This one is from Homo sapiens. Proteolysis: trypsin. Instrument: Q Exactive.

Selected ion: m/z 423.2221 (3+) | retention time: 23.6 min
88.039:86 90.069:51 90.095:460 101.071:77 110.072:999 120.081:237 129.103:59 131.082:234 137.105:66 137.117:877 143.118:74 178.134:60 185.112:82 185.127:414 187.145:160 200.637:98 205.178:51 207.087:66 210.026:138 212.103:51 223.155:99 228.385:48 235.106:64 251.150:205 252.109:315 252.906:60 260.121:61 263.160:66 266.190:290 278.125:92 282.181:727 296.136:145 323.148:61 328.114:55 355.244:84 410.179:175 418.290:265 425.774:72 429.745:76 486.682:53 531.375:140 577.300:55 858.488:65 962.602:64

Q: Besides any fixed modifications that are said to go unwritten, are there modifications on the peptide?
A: Yes, it carries a heavy SILAC label on K9 and a heavy SILAC label on R11.

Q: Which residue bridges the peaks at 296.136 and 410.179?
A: Gap of 114.043 observed, consistent with residue mass 114.043 for asparagine (N).

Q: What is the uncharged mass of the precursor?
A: 1266.644 Da [(m/z − 1.00728) × 3].

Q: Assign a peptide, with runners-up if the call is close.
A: SAHNPDDIK[Label:13C(6)15N(2)]PR[Label:13C(6)15N(4)]
Probability: 99%

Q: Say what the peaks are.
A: 185.127 = y1, 282.181 = y2, 418.290 = y3, 531.375 = y4, 266.190 = y4^2, 858.488 = y7, 429.745 = y7^2, 296.136 = b3, 410.179 = b4, 278.125 = b3-H2O, 131.082 = a2, 212.103 = int(NP), 252.109 = int(HN), 323.148 = int(AHN), 328.114 = int(PDD), 88.039 = imm. D, 110.072 = imm. H

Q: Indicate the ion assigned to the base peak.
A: That's imm. H at m/z 110.072, in other words the immonium ion of histidine.